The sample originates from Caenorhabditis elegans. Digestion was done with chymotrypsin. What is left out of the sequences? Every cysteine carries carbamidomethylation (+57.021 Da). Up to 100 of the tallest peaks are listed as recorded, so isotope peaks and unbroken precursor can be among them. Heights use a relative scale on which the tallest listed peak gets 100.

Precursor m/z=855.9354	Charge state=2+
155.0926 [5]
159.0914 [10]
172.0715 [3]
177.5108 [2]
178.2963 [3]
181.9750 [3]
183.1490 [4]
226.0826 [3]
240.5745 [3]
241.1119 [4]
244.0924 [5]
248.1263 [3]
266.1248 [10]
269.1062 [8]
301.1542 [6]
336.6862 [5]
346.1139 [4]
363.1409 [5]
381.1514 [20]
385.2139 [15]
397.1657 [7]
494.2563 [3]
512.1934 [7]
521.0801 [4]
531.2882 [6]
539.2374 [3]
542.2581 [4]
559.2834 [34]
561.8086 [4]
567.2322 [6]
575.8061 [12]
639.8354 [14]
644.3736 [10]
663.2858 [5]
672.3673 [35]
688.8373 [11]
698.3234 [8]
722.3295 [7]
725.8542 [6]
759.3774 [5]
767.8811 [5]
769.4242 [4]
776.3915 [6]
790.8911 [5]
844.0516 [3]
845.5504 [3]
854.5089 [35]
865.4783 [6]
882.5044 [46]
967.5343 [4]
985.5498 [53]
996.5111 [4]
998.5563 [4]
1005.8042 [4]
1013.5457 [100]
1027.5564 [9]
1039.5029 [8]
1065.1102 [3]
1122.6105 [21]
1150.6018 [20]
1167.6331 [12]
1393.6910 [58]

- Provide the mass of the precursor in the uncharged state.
  Evaluating 2 × (m/z − 1.00728) gives 1709.856 Da.

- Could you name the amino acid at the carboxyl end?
  L/I (leucine or isoleucine).

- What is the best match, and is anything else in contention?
  RSVSELPIMHQDWL (high, 99%)

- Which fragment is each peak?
  159.0914: immonium W; 241.1119: MH-CO internal; 244.0924: QD internal; 266.1248: HQ internal; 269.1062: MH internal; 381.1514: HQD internal; 385.2139: b_7++; 397.1657: MHQ internal; 512.1934: MHQD internal; 531.2882: a_5+; 542.2581: b_5-NH3+; 559.2834: b_5+; 567.2322: HQDW internal; 575.8061: b_10++; 639.8354: b_11++; 644.3736: a_6+; 672.3673: b_6+; 688.8373: b_12-NH3++; 698.3234: y_5+; 722.3295: PIMHQD internal; 725.8542: y_12-NH3++; 769.4242: b_7+; 854.5089: a_8+; 865.4783: b_8-NH3+; 882.5044: b_8+; 985.5498: a_9+; 996.5111: b_9-NH3+; 1013.5457: b_9+; 1039.5029: y_8+; 1122.6105: a_10+; 1150.6018: b_10+; 1393.6910: b_12+

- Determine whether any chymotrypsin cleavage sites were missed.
  After W13; 1 in total.

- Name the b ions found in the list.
  b5, b6, b7, b8, b9, b10, b11 and b12.

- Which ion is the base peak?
  The m/z 1013.5457 peak is b_9+, meaning the first 9 residues (RSVSELPIM), charge 1+.

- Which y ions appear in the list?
  y5 and y8.